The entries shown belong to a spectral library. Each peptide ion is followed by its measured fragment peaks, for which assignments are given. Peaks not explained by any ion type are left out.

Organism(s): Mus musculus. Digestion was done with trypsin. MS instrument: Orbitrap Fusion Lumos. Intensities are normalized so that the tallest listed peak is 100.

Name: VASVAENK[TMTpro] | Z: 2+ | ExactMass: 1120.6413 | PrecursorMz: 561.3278
Ion m/z | Height | assignment
141.066 | 12 | AS-18 internal
143.118 | 33 | a2
159.076 | 17 | AS internal
159.113 | 46 | SV-28 internal
171.113 | 66 | b2
173.092 | 10 | AE-28 internal
187.107 | 25 | SV internal
201.087 | 16 | AE internal
240.134 | 100 | b3-18
258.144 | 61 | b3
305.214 | 30 | intact tag
329.182 | 16 | ASVA internal
339.202 | 9 | b4-18
451.319 | 61 | y1
548.336 | 14 | y2-17
565.362 | 68 | y2
676.394 | 15 | y3-18
694.404 | 43 | y3
748.414 | 7 | y4-17
765.441 | 62 | y4
$$$$
Posterior probability: 0.99

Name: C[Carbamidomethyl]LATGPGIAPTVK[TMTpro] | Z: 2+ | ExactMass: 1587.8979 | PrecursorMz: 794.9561
Ion m/z | Height | assignment
155.081 | 23 | GP internal
212.103 | 10 | GPG internal
246.127 | 70 | a2
268.165 | 16 | PGI internal
274.121 | 30 | b2
305.214 | 14 | intact tag
313.150 | 9 | TGPG internal
325.187 | 6 | GPGI internal
339.202 | 8 | PGIA internal
345.159 | 28 | b3
451.319 | 65 | y1
550.388 | 23 | y2
639.291 | 7 | b7-18
651.435 | 14 | y3
730.476 | 6 | y4-18
748.487 | 100 | y4
819.524 | 43 | y5
1086.682 | 6 | y8
$$$$
Posterior probability: 0.99

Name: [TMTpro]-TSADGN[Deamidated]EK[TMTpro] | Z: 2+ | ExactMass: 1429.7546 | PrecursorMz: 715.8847
Ion m/z | Height | assignment
305.214 | 21 | intact tag
378.267 | 4 | a1
406.262 | 18 | b1
451.319 | 100 | y1
475.283 | 3 | b2-18
493.294 | 11 | b2
536.336 | 5 | a3
546.320 | 3 | b3-18
562.351 | 6 | y2-18
564.330 | 9 | b3
580.362 | 49 | y2
679.357 | 36 | b4
695.388 | 6 | y3
736.379 | 5 | b5
752.409 | 31 | y4
851.404 | 30 | b6
867.436 | 7 | y5
938.472 | 4 | y6
980.446 | 7 | b7
1025.505 | 10 | y7
$$$$
Posterior probability: 0.99